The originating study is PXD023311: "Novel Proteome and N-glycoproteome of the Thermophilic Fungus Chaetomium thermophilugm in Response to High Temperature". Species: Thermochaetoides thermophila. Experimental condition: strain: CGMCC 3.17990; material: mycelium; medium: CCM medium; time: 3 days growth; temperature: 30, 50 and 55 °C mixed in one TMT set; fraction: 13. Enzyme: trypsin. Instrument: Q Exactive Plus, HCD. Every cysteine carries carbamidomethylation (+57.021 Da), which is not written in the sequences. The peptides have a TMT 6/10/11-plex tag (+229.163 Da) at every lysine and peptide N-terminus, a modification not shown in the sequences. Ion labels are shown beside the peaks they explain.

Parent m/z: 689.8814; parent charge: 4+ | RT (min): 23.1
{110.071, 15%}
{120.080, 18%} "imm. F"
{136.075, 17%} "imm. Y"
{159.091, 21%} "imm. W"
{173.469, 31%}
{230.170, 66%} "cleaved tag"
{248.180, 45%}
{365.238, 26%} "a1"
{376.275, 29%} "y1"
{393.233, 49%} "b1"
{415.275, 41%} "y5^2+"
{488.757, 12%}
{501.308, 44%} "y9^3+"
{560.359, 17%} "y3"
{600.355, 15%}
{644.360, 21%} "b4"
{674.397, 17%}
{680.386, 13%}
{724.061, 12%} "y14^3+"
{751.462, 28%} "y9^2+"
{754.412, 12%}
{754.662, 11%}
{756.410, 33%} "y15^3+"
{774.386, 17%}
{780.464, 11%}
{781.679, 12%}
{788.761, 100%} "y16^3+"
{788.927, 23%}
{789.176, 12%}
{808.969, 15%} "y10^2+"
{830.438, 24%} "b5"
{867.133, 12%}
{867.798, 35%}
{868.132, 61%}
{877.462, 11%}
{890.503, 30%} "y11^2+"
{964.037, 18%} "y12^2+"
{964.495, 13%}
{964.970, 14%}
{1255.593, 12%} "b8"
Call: YPPGWFYDGEKEIRPSK (0.99)
Modified residues: only the fixed ones | Elemental formula: C122[13C]12H197N26[15N]3O33 | Error: +0.8 ppm | Share of listed intensity explained: 61% | Source protein: NAD(P)H-dependent D-xylose reductase-like protein (CTHT_0056950, G0SCE7) | Protein's organism: Chaetomium thermophilum | Order taken from the database: G9-E12, I13-R14, P15-S16